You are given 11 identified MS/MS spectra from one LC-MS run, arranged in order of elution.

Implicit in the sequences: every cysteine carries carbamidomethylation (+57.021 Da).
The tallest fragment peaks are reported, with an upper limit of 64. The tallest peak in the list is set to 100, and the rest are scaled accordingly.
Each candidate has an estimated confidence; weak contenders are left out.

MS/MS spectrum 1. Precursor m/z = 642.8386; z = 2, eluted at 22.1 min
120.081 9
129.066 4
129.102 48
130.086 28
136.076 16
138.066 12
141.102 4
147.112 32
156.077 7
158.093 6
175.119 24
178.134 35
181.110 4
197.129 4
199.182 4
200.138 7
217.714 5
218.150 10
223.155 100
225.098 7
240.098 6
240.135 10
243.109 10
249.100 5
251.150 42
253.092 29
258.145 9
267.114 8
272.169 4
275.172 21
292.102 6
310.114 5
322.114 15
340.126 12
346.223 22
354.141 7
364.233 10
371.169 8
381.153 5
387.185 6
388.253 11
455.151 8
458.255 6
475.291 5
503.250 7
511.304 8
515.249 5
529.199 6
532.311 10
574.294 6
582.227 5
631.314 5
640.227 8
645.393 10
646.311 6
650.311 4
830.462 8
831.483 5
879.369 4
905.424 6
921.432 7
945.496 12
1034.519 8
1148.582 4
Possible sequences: {"HIIFQNQQEK": "99%"}
Molecular formula: C57H89N17O17
Species: Proteus mirabilis
Annotation:
- 223.16: a2
- 129.10: y1-18
- 251.15: b2
- 147.11: y1
- 130.09: y1-17
- 346.22: b3-18
- 364.23: b3
- 120.08: F immonium
- 258.15: y2-18
- 511.30: b4
- 1034.52: y8
- 371.17: int QNQ
- 921.43: y7
- 387.19: y3-17
- 646.31: y5
- 515.25: y4-17
Looks chimeric with: SDHDGQLGSLGAK/2 at m/z 642.81, with y2 218.15, y3 275.17, b3 340.13, y4 388.25, b4 455.15, y6 532.31, b6 640.23, y7 645.39, y10 945.50

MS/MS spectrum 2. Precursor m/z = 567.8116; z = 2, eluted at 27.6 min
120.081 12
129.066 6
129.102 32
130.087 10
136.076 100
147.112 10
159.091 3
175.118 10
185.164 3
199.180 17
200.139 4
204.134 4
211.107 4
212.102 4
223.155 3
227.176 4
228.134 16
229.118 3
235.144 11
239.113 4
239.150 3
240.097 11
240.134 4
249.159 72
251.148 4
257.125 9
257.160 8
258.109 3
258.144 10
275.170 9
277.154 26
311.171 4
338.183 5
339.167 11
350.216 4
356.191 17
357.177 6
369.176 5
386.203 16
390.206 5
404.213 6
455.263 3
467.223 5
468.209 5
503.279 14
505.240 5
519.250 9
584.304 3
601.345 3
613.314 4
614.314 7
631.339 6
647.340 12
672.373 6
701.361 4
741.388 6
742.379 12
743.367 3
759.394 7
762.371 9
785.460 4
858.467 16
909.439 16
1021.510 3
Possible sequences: {"LYVQQVEQK": "99%"}
Molecular formula: C51H83N13O16
Species: Proteus mirabilis
Annotation:
- 136.08: Y immonium
- 249.16: a2
- 129.10: y1-18
- 277.15: b2
- 356.19: int VQQ
- 858.47: y7
- 386.20: y3-18
- 228.13: int VQ
- 503.28: y4
- 742.38: y6-17
- 339.17: int QVE-18
- 240.10: int EQ-18
- 258.14: y2-17
- 130.09: y1-17
- 147.11: y1
- 257.13: int QQ
- 275.17: y2
- 257.16: y2-18
- 614.31: y5-17
- 759.39: y6
- 357.18: int QVE
- 404.21: y3
- 631.34: y5
- 741.39: y6-18
- 211.11: int VE-18
- 200.14: int VQ-28
- 258.11: int EQ
- 229.12: int VE
- 455.26: int VQQV
Looks chimeric with: LIFDKETNR/2 at m/z 568.31, with y1 175.12, b2 227.18, y3 390.21, y4 519.25, y5 647.34, y6 762.37, y7 909.44

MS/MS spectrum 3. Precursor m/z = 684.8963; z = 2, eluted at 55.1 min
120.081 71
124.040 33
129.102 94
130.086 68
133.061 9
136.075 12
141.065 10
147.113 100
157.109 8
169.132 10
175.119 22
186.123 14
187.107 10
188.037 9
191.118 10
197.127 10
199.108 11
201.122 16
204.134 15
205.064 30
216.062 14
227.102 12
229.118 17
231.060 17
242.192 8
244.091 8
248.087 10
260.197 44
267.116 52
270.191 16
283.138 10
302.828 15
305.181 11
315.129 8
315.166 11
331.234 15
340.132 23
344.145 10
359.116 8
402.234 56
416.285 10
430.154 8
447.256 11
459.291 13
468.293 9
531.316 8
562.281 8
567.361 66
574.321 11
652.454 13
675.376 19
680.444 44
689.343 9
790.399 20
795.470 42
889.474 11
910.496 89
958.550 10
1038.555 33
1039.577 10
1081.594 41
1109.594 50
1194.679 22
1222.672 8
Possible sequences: {"RLPTVIDDQALK": "99%"}
Molecular formula: C60H105N17O19
Species: Proteus mirabilis
Annotation:
- 147.11: y1
- 129.10: y1-18
- 910.50: b8
- 130.09: y1-17
- 567.36: b5
- 1109.59: b10
- 680.44: b6
- 260.20: y2
- 795.47: b7
- 1081.59: y10-18
- 1038.56: b9
- 1194.68: y11-18
- 229.12: int ID
- 231.06: int DD
- 201.12: int TV
- 270.19: b2
- 331.23: y3
- 459.29: y4
- 652.45: a6
- 199.11: int PT
- 574.32: y5
- 344.15: int IDD
- 468.29: b4
- 689.34: y6
- 359.12: int DDQ
- 1222.67: b11
- 244.09: int DQ
- 430.15: int DDQA
- 315.13: int DQA

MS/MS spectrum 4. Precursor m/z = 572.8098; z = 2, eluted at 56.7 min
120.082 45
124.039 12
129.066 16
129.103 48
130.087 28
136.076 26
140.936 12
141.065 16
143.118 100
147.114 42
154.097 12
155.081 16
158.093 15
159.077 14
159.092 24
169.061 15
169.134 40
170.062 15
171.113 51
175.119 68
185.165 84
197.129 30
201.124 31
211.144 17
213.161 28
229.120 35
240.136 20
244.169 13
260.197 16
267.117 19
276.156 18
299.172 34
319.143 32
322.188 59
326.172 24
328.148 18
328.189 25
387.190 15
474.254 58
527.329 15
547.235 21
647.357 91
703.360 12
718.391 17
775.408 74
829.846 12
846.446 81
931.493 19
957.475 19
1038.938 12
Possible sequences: {"GLQAGAPVEFR": "99%"}
Molecular formula: C51H81N15O15
Species: Proteus mirabilis
Annotation:
- 143.12: a2
- 647.36: y5
- 846.45: y8
- 775.41: y7
- 175.12: y1
- 322.19: y2
- 171.11: b2
- 120.08: F immonium
- 169.13: int PV-28
- 229.12: int VE
- 299.17: b3
- 201.12: int VE-28
- 197.13: int PV
- 326.17: int PVE
- 957.48: y9-17
- 718.39: y6
- 129.07: int AG
- 158.09: y1-17

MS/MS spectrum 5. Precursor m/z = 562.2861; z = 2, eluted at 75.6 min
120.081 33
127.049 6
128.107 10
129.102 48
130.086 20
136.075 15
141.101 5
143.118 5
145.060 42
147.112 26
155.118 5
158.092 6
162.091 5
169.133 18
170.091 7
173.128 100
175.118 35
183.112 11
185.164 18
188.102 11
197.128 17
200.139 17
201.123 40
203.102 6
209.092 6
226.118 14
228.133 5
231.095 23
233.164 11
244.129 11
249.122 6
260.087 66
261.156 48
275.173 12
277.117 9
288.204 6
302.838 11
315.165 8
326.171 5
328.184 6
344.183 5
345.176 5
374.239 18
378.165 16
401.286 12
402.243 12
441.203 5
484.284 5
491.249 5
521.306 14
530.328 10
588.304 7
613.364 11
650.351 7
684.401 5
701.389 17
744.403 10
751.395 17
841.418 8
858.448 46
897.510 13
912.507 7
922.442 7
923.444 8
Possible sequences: {"SGDLTEFLNK": "99%"}
Molecular formula: C49H78N12O18
Species: Proteus mirabilis
Annotation:
- 260.09: b3
- 129.10: y1-18
- 261.16: y2
- 145.06: b2
- 120.08: F immonium
- 147.11: y1
- 130.09: y1-17
- 374.24: y3
- 751.40: y6
- 378.17: int TEF
- 521.31: y4
- 244.13: y2-17
- 650.35: y5
- 127.05: b2-18
- 326.17: int LTE-18
- 491.25: int LTEF
- 344.18: int LTE
Looks chimeric with: TVNMM(ox)ELIR/2 at m/z 561.79, with y1 175.12, b2 201.12, y2 288.20, b3 315.17, y3 401.29, y4 530.33, y7 922.44

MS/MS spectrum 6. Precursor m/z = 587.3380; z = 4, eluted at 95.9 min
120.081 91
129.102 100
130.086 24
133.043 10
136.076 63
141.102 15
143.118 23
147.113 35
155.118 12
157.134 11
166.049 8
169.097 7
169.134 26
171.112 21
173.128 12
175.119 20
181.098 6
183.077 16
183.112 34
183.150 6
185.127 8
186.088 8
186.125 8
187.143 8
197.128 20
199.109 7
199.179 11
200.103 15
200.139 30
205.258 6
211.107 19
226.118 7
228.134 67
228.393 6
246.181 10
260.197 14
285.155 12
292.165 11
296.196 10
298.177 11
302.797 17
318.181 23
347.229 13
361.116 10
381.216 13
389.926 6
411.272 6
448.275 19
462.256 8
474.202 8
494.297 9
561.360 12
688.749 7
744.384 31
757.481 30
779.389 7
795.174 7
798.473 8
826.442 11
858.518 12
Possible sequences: {"INLGIGVYKDETGKTPVLTTVK": "90%"}
Molecular formula: C106H180N26O33
Species: Proteus mirabilis
Annotation:
- 129.10: y1-18
- 228.13: b2
- 136.08: Y immonium
- 147.11: y1
- 200.14: a2
- 757.48: y7
- 130.09: y1-17
- 448.28: y4
- 211.11: b2-17
- 381.22: b4-17
- 347.23: y3
- 285.16: int NLG
- 561.36: y5
- 298.18: int TPV
- 246.18: y2
- 494.30: b5-17

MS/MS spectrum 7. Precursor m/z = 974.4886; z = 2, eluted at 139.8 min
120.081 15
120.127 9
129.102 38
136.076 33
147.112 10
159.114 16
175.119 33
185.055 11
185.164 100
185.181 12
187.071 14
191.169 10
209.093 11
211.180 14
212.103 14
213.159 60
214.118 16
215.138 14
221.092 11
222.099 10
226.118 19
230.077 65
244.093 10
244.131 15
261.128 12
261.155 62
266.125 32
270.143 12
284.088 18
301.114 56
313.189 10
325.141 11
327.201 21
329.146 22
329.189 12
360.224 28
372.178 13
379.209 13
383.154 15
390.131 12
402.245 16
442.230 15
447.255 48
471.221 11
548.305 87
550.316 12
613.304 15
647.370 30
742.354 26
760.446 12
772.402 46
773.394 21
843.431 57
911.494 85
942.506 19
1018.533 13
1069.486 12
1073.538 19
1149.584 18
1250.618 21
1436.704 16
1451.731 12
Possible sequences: {"LVNDAGQTMEELVTSVNK": "99%"}
Molecular formula: C81H138N22O31S
Species: Proteus mirabilis
Annotation:
- 185.16: a2
- 548.31: y5
- 261.16: y2
- 213.16: b2
- 301.11: int NDA
- 447.26: y4
- 129.10: y1-18
- 647.37: y6
- 360.22: y3
- 329.15: int VND
- 327.20: b3
- 1250.62: y11
- 1149.58: y10
- 244.13: y2-17
- 442.23: b4
- 1018.53: y9
- 372.18: int EEL
- 760.45: y7
- 390.13: int MEE
- 147.11: y1
- 244.09: int DAG

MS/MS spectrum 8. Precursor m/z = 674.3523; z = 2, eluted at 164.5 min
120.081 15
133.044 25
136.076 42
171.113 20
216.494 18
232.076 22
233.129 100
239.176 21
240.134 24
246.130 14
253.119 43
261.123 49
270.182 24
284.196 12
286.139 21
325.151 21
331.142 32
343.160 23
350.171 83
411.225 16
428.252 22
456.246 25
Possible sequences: {"GDLGLVVACLPYA": "90%"}
Molecular formula: C61H98N14O18S
Species: Proteus mirabilis
Annotation:
- 350.17: y3
- 253.12: y2
- 136.08: Y immonium
- 331.14: int VAC
- 456.25: b5
- 133.04: C(cam) immonium
- 270.18: int GLV
- 343.16: b4
- 428.25: a5
- 325.15: b4-18
- 286.14: b3
- 284.20: int LGL

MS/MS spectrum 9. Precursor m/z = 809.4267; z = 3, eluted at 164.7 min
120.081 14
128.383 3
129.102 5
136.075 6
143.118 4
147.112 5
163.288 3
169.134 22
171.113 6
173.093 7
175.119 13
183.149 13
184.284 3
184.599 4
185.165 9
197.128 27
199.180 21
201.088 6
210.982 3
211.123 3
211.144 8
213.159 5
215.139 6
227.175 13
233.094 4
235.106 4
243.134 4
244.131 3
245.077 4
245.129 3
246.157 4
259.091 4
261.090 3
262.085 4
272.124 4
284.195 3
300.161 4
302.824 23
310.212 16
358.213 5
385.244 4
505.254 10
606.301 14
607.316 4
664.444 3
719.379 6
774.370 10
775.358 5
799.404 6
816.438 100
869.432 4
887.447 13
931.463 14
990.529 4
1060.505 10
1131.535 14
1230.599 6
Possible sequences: {"LLMEETGIPVIVAEDPLTCVAR": "99%"}
Molecular formula: C106H180N26O34S2
Species: Proteus mirabilis
Annotation:
- 816.44: y7
- 197.13: int PV
- 169.13: int PV-28
- 199.18: a2
- 310.21: int IPV
- 1131.54: y10
- 931.46: y8
- 606.30: y5
- 227.18: b2
- 183.15: int IP-28
- 887.45: b8
- 175.12: y1
- 1060.51: y9
- 774.37: b7
- 505.25: y4
- 185.17: int VI-28
- 211.14: int IP
- 173.09: int AE-28
- 1230.60: y11
- 171.11: int GI
- 799.40: y7-17
- 719.38: y6
- 215.14: int LT
- 201.09: int AE
- 358.21: b3
- 213.16: int VI
- 245.08: int ED
- 246.16: y2
- 143.12: int GI-28
- 869.43: b8-18
- 259.09: int EE
- 233.09: int ME-28
- 262.09: int TC
- 284.20: int IVA
- 261.09: int ME
- 245.13: int LM

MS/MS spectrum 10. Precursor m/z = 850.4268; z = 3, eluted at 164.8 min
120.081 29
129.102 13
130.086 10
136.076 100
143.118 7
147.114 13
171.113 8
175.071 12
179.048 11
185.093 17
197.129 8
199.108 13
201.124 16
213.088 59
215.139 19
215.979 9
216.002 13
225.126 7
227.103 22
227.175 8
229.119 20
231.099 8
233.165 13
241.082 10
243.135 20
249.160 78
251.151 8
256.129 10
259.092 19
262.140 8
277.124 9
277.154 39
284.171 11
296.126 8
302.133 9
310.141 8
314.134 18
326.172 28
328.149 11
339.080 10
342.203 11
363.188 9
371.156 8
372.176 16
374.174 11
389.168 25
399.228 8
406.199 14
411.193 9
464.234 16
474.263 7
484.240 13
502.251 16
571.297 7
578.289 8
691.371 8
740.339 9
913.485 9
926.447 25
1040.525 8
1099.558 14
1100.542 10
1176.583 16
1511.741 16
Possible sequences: {"YLEELGLDPETIHISVFETTDK": "90%"}
Molecular formula: C115H177N25O40
Species: Proteus mirabilis
Annotation:
- 136.08: Y immonium
- 249.16: a2
- 277.15: b2
- 120.08: F immonium
- 326.17: int LDP
- 926.45: y8
- 464.23: y4
- 372.18: int LEE
- 1176.58: y10
- 406.20: b3
- 129.10: y1-18
- 147.11: y1
- 328.15: int PET
- 130.09: y1-17
- 363.19: y3
- 740.34: y6
- 262.14: y2
- 310.14: int PET-18

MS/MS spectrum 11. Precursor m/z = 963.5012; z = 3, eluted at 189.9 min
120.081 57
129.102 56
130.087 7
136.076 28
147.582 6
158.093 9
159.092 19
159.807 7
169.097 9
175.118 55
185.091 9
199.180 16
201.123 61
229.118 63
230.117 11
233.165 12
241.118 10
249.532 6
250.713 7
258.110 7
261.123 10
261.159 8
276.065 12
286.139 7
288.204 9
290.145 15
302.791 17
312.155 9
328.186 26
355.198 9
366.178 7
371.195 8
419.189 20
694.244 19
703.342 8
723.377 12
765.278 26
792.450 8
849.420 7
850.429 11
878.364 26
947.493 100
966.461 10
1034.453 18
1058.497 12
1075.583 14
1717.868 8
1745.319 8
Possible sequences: {"DLVVDMTHFIESLEAIKPYILGNDR": "90%"}
Molecular formula: C130H206N32O40S
Species: Proteus mirabilis
Annotation:
- 947.49: y8
- 229.12: b2
- 201.12: a2
- 120.08: F immonium
- 175.12: y1
- 136.08: Y immonium
- 328.19: b3
- 290.15: y2
- 1075.58: y9
- 1058.50: b9
- 233.17: int FI-28
- 261.12: int PY
- 158.09: y1-17
- 261.16: int FI

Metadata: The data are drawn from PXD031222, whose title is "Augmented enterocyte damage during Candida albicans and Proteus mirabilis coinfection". Species listed for the study: Candida albicans and Proteus mirabilis HI4320. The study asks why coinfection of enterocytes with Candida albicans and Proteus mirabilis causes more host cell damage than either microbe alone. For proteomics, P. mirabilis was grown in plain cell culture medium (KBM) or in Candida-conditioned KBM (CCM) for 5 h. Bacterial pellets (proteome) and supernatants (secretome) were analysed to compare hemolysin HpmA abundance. Conditions of this sample: strain: HI4320; medium: KBM cell culture medium; treatment: none (unconditioned medium); time: 5 h. Digestion of the proteins employed trypsin. Instrument | Q Exactive HF.